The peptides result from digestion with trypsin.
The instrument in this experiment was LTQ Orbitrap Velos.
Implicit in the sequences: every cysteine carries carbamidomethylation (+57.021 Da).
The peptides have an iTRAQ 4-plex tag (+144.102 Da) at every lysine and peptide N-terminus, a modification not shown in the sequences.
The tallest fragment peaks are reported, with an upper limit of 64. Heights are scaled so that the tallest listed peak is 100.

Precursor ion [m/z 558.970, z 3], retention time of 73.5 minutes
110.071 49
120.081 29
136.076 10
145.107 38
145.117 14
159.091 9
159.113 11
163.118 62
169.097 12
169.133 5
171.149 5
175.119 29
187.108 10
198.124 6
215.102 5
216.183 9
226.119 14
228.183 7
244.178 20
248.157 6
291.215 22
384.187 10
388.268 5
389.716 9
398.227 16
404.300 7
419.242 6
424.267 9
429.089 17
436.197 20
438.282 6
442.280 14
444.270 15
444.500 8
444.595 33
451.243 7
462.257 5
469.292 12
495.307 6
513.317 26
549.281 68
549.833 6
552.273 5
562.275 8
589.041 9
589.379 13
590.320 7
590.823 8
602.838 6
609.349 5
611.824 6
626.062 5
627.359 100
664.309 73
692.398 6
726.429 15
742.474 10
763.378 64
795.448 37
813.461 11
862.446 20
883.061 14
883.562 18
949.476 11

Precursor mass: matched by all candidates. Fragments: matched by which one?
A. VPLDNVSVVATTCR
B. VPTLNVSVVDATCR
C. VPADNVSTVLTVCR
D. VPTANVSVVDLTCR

Best fit: D

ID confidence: 99%
Marked peaks: 159.113 [internal VS-28] | 169.097 [internal VS-18] | 175.119 [y1] | 187.108 [internal VS] | 215.102 [internal VD] | 216.183 [a1] | 244.178 [b1] | 384.187 [internal PTAN] | 424.267 [b3-18] | 436.197 [y3] | 442.280 [b3] | 495.307 [b4-18] | 513.317 [b4] | 549.281 [y4] | 609.349 [b5-18] | 627.359 [b5] | 664.309 [y5] | 726.429 [b6] | 763.378 [y6] | 795.448 [b7-18] | 813.461 [b7] | 862.446 [y7] | 949.476 [y8]